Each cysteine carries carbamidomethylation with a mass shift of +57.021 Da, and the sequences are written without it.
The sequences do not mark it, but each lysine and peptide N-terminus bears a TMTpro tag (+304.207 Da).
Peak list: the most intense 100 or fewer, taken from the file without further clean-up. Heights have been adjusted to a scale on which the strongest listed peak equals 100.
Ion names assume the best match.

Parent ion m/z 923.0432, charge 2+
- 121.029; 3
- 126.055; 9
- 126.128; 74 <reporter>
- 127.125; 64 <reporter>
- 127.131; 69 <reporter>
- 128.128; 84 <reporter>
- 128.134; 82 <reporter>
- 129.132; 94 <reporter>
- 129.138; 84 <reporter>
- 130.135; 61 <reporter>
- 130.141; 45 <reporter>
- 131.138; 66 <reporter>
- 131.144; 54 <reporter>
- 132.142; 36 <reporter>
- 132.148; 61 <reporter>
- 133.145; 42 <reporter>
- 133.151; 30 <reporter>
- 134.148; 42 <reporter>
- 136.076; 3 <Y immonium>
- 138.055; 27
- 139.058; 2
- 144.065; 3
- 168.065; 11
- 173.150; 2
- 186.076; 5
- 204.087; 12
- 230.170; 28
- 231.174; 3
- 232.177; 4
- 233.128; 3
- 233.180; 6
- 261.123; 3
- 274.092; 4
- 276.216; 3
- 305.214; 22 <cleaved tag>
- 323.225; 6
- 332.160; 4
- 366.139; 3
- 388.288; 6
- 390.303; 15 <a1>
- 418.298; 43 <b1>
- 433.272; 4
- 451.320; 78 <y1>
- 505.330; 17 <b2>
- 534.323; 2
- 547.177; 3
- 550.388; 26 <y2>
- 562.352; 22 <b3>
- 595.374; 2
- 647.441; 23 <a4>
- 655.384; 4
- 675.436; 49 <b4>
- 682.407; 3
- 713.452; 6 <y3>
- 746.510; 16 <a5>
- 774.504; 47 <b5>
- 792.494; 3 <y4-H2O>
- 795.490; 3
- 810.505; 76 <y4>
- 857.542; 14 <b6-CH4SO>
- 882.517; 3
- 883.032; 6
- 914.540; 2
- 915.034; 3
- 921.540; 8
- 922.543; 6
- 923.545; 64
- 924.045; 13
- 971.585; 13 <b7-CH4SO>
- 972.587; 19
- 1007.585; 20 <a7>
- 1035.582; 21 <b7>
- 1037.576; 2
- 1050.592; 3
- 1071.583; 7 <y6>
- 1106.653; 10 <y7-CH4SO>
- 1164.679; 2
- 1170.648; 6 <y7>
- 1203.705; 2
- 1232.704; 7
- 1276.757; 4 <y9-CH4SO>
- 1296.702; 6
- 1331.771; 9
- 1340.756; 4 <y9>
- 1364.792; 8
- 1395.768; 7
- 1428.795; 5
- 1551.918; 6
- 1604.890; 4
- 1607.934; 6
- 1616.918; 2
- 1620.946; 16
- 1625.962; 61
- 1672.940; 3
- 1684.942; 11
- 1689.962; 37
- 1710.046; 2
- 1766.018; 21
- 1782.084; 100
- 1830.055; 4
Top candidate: LSGIVM[Oxidation]NPYVK [near certain]
Molecular formula: C72[13C]14H143N15[15N]4O22S
Monoisotopic mass: 1844.0727 Da
Precursor error: -0.5 ppm
Share of listed intensity explained: 71%
Backbone bonds with an ion: 9 of 10
From protein: ATP synthase peripheral stalk subunit OSCP, mitochondrial (ATP5PO, A0A9F2MVE1)
Protein's organism: Python bivittatus
Precursor neutral mass: 1844.072 Da
Order not fixed by the main ion series: M6-N7

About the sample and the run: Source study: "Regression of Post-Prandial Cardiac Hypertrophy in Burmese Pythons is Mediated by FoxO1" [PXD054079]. Sample organism: Python bivittatus. The sample: material: heart ventricle tissue; mixed: pooled feeding timepoints (TMT multiplex). Proteolytic enzyme: trypsin. Data acquired on Q Exactive HF-X. Multiply charged fragments may be listed at their singly charged m/z, since the data were charge-deconvoluted.